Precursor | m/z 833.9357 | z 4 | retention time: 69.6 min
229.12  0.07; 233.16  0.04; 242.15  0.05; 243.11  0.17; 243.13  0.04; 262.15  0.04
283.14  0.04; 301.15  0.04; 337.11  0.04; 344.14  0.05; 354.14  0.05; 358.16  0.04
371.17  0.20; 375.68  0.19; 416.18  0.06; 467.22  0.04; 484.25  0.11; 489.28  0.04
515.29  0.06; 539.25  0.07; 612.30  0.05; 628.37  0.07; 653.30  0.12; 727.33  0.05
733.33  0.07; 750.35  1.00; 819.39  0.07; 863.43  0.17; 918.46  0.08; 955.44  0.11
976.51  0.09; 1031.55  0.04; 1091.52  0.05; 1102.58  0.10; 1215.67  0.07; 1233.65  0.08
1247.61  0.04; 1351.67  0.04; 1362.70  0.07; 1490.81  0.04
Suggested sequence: NQQLQDLDIFVNSVDIKEGSLLLPNYNSR - moderate, 75% / NQQLQDLDLFVNSVDLKEGSLLLPNYNSR - very low, 25%
Precursor neutral mass: 3331.714 Da
Fragment assignments for the leading candidate:
229.12  0.07 int DL; 233.16  0.04 unknown; 242.15  0.05 int QL; 243.11  0.17 b2; 243.13  0.04 unknown; 262.15  0.04 y2
283.14  0.04 int VNS-H2O; 301.15  0.04 int VNS; 337.11  0.04 unknown; 344.14  0.05 int DLD; 354.14  0.05 b3-NH3; 358.16  0.04 unknown
371.17  0.20 b3; 375.68  0.19 y6++; 416.18  0.06 int NSVD; 467.22  0.04 b4-NH3; 484.25  0.11 b4; 489.28  0.04 unknown
515.29  0.06 unknown; 539.25  0.07 y4; 612.30  0.05 b5; 628.37  0.07 unknown; 653.30  0.12 y5; 727.33  0.05 b6
733.33  0.07 y6-NH3; 750.35  1.00 y6; 819.39  0.07 unknown; 863.43  0.17 y7; 918.46  0.08 unknown; 955.44  0.11 b8
976.51  0.09 y8; 1031.55  0.04 unknown; 1091.52  0.05 unknown; 1102.58  0.10 unknown; 1215.67  0.07 unknown; 1233.65  0.08 y11
1247.61  0.04 unknown; 1351.67  0.04 unknown; 1362.70  0.07 y12; 1490.81  0.04 y13

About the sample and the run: Peptides were produced with trypsin as the protease. Which fragmentation method? HCD.